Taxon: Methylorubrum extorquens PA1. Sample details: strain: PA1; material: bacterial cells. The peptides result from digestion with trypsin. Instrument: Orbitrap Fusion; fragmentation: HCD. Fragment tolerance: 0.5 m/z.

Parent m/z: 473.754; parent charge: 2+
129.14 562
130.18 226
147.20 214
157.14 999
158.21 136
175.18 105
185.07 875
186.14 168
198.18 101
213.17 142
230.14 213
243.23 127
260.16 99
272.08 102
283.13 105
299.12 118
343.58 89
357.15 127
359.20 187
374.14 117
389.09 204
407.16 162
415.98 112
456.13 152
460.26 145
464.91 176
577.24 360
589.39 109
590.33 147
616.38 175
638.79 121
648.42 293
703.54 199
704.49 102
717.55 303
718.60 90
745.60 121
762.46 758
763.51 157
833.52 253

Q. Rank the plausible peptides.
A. LANAGMLEK, 99%

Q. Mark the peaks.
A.
129.14	y(1)-H2O
147.20	y(1)
157.14	a(2)
185.07	b(2)
299.12	b(3)
464.91	p-H2O 2+
577.24	y(5)
648.42	y(6)
762.46	y(7)
763.51	y(7) 13C
833.52	y(8)

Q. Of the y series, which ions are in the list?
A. y1, y5, y6, y7 and y8.

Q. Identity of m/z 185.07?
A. The peak at m/z 185.07 is the ion b(2), which here means the first 2 residues (LA), charge 1+.